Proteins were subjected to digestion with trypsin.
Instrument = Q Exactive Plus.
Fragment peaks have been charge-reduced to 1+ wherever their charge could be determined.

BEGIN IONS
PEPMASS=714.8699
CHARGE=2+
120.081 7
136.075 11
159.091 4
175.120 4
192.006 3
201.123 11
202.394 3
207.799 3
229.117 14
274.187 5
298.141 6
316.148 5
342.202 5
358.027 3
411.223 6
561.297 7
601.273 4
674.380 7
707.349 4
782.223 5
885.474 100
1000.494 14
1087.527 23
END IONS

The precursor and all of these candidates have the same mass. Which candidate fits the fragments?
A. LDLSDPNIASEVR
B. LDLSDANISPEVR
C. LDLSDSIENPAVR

The peptide is LDLSDPNIASEVR (A). Compare the matched b and y ions: 9 for A, 7 for B and 7 for C.

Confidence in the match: almost certain, 99%
Ions assigned:
  175.120 y1
  201.123 a2
  229.117 b2
  274.187 y2
  298.141 int(DLS-H2O)
  316.148 int(DLS)
  342.202 b3
  411.223 b4-H2O
  561.297 y5
  674.380 y6
  885.474 y8
  1000.494 y9
  1087.527 y10